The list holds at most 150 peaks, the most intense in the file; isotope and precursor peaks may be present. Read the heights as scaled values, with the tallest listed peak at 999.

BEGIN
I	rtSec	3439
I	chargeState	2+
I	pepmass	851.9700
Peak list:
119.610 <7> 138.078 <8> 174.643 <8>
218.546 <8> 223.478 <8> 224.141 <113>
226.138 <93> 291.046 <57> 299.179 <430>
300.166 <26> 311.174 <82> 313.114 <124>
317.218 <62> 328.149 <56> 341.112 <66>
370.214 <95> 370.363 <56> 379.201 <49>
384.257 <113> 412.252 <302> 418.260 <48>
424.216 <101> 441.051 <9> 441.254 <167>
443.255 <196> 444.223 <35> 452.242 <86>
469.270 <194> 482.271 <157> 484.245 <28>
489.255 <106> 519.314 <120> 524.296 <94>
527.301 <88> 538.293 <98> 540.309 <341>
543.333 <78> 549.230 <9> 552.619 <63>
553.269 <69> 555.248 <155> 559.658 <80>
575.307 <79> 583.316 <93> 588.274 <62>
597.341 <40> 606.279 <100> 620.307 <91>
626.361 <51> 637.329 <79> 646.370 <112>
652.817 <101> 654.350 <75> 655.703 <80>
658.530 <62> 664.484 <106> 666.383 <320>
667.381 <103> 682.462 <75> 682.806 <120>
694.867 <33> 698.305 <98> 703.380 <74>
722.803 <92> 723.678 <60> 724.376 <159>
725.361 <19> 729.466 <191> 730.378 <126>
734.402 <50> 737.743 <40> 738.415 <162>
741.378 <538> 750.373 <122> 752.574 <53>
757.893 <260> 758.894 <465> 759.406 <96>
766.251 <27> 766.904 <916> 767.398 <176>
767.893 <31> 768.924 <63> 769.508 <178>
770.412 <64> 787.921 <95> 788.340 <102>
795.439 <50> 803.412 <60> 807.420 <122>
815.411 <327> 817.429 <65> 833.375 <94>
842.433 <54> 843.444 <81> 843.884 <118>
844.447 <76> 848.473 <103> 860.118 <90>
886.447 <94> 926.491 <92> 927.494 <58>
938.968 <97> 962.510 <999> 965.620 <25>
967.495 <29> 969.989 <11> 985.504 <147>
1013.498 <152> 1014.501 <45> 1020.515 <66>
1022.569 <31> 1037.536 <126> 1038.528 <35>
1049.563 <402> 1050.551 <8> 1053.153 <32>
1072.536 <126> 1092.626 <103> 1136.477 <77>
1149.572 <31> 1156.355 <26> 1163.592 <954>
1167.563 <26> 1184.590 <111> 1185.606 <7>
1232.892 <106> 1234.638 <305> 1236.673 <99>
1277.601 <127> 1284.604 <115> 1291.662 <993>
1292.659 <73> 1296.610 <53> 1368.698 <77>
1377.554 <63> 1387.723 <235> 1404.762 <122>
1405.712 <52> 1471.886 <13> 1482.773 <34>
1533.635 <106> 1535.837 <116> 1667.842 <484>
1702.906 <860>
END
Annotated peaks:
317.22 y3
418.26 y4
519.31 y5
666.38 y6
962.51 y9
1049.56 y10
1163.59 y11
1234.64 y12
1291.66 y13
1404.76 y14
766.90 y15++
412.25 b4
469.27 b5
540.31 b6
654.35 b7
741.38 b8
1037.54 b11
1184.59 b12
1387.72 y14-NH3
757.89 y15-H2O++
807.42 y16-H2O++
452.24 b5-NH3
637.33 b7-NH3
724.38 b8-NH3
1020.52 b11-NH3
1167.56 b12-NH3
1368.70 b14-H2O
1482.77 b15-NH3
384.26 a4
626.36 a7
843.44 parent-NH3++
1702.91 parent
444.22 PQAF internal
667.38 y6 13C
1292.66 y13 13C
Leading candidate: AVQLGANSPQAFTTLGK
How sure: fairly high
Not ruled out: none close
Modifications: none | Precursor mass error: +12.0 ppm | Bonds covered: 11 of 16 | Order taken from the database: A1-V2, P9-A11, L15-K17

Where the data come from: The protein sample was treated with trypsin for digestion. Source instrument: timsTOF Pro.